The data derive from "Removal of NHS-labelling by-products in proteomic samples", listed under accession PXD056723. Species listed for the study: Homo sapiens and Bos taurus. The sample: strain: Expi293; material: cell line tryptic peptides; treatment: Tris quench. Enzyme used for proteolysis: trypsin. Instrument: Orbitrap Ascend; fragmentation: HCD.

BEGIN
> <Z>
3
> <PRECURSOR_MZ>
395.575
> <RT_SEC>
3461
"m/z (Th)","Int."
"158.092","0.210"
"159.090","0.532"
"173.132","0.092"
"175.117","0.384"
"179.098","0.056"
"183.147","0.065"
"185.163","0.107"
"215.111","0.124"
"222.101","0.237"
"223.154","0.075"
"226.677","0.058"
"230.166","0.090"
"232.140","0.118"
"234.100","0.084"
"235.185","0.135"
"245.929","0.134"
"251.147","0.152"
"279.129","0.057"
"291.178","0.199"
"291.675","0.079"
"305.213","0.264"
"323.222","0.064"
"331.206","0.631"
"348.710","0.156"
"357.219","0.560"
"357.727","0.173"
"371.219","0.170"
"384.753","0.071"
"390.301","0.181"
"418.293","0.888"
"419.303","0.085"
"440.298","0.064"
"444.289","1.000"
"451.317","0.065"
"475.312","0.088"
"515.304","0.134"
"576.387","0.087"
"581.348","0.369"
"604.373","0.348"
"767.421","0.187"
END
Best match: [TMTpro]-LWHLVGR (very strong)
Modifications: a TMTpro tag on the N-terminus | Calculated mass: 1183.7151 Da | Matched intensity: 68%
Ion assignments: 158.09 y1-17 | 159.09 Imm-W | 175.12 y1 | 215.11 y2-17 | 223.15 int(HL-28) | 232.14 y2 | 251.15 int(HL) | 291.18 y5^2 | 305.21 cleaved tag | 331.21 y3 | 371.22 b3^2 | 390.30 a1 | 418.29 b1 | 444.29 y4 | 581.35 y5 | 604.37 b2 | 767.42 y6